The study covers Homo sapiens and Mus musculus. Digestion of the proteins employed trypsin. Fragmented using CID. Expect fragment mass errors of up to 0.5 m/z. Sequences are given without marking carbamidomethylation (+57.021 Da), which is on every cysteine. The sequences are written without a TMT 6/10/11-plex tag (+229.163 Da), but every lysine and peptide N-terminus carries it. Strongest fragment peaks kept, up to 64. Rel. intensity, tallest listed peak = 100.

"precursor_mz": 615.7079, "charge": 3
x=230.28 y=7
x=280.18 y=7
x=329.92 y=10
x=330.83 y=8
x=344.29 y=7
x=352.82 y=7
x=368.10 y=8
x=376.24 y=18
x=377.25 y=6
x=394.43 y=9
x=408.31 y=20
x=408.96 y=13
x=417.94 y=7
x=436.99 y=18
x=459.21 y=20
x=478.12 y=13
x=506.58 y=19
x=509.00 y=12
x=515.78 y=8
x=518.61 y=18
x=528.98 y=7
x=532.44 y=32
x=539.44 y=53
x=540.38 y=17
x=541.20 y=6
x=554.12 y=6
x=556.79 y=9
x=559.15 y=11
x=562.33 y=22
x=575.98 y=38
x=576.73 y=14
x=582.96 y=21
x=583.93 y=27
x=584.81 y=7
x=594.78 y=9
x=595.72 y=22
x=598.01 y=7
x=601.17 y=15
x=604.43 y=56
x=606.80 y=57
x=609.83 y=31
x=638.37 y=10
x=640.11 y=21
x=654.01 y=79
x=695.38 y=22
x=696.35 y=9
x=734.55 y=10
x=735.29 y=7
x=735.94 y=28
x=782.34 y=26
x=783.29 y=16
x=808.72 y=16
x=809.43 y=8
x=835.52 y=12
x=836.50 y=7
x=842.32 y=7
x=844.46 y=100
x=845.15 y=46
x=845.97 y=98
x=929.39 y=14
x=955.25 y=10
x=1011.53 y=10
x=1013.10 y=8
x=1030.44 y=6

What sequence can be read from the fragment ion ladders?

Converting the precursor at m/z 615.7079 (3+) to neutral mass gives 1844.102 Da.

Here is the y series, read from the C-terminus and starting from water plus a proton (19.018):
y1 376.24: +357.22 = K(+229.16)
y2 539.44: +163.20 = Y
y3 638.37: +98.93 = V
y4 695.38: +57.01 = G
y5 782.34: +86.96 = S
y6 929.39: +147.05 = F
y7 1030.44: +101.05 = T
Delta (MH+ - last y): 814.67 = a gap, left open

Reading, N- to C-terminus: <gap 814.67>TFSGVYK (unresolved stretches are given as masses).

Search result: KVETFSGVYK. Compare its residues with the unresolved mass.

Gap 814.67 -> [TMT6plex]-K[TMT6plex]VE (814.532)
The whole peptide comes to 1844.102 Da, against 1844.102 measured.

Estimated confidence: 0.99
Annotation: 376.24 [y(1)] | 377.25 [y(1) iso1] | 408.31 [b(3) 2+] | 515.78 [y(7) 2+] | 532.44 [b(5) 2+] | 539.44 [y(2)] | 540.38 [y(2) iso1] | 575.98 [b(6) 2+] | 604.43 [b(7) 2+] | 609.83 [prec-H2O 3+] | 638.37 [y(3)] | 654.01 [b(8) 2+] | 695.38 [y(4)] | 696.35 [y(4) iso1] | 735.29 [b(9) 2+] | 782.34 [y(5)] | 783.29 [y(5) iso1] | 929.39 [y(6)] | 1030.44 [y(7)]